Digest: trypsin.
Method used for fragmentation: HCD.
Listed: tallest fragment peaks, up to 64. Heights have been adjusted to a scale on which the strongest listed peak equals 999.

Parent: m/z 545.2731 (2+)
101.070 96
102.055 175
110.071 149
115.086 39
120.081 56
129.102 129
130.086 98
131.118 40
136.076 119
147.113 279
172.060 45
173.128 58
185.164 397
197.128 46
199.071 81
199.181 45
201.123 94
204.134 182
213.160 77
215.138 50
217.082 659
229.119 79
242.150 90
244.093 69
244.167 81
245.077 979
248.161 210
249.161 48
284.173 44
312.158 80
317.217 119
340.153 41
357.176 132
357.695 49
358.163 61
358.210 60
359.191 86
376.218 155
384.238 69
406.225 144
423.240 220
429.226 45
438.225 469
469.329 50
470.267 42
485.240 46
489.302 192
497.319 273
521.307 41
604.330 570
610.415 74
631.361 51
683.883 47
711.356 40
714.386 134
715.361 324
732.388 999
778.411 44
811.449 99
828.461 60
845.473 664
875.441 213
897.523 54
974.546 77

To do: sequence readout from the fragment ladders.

For the precursor at m/z 545.2731 in charge state 2+, the neutral mass is 1088.532 Da.

y ions: C-terminus first, starting mass water plus a proton (19.018):
y1 147.113: +128.095 = K
y2 248.161: +101.048 = T
y3 376.218: +128.057 = Q
y4 489.302: +113.084 = L/I
y5 604.330: +115.028 = D
y6 732.388: +128.058 = Q
y7 845.473: +113.085 = L/I
Difference between MH+ and the last y ion: 244.07 = a gap that could be D + E

b ladder, read from the N-terminal end, beginning with a proton (1.007):
b2 245.077: +244.070 = a gap that could be D + E, or M(+15.99) + P
b3 358.163: +113.086 = L/I

The steps fix {244.070}LQDLQTK, where a mass stands for residues that they leave open. Any L could be I.

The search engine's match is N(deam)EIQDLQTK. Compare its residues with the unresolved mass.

- N(deam)E: calculated 244.070, observed 244.070
Whole peptide: calculated 1088.535 Da, measured 1088.532.

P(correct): 99%
Fragment matches: 732.388: y6+, 245.077: b2+, 845.473: y7+, 217.082: a2+, 604.330: y5+, 715.361: y6-NH3+, 147.113: y1+, 423.240: y7++, 248.161: y2+, 489.302: y4+, 102.055: imm(E), 376.218: y3+, 357.176: internal IQD, 129.102: y1-H2O+, 130.086: y1-NH3+, 101.070: imm(Q), 201.123: internal DL-CO, 242.150: internal IQ, 359.191: y3-NH3+, 229.119: internal DL, 244.093: internal QD, 358.163: b3+, 358.210: y3-H2O+, 357.695: y6-H2O++, 340.153: b3-H2O+